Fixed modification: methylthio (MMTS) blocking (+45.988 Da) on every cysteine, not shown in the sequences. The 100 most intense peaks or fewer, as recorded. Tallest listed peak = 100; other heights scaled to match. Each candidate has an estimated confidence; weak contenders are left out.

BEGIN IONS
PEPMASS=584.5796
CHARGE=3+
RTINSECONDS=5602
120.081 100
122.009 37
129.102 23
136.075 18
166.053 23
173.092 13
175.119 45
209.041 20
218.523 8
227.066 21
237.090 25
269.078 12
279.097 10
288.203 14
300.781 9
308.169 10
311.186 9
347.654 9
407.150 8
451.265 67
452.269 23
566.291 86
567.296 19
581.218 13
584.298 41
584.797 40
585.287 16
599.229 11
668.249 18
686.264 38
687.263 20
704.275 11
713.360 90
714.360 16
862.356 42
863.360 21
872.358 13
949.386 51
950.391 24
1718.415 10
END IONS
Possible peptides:
#1 EDEKDSVSCFDYLR - very strong
PTMs: only the fixed ones; Theoretical neutral mass: 1750.7178 Da; Mass error: -0.5 ppm; Bonds covered: 8 of 13; Neutral mass: 1750.717 Da; Order taken from the database: E1-S6
Marked peaks: imm(F) 120.081, imm(Y) 136.075, y1 175.119, b2-H2O 227.066, internal DY 279.097, y2 288.203, y3 451.265, y3 13C 452.269, y4 566.291, y4 13C 567.296, b5-H2O 599.229, b6-H2O 686.264, b6-H2O 13C 687.263, b6 704.275, y5 713.360, y5 13C 714.360, y6 862.356, y6 13C 863.360, b8-H2O 872.358, y7 949.386, y7 13C 950.391

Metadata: The origin of the sample is Marchantia polymorpha. Digestion: trypsin. Fragment spectra were generated by HCD and measured on Orbitrap Exploris 480.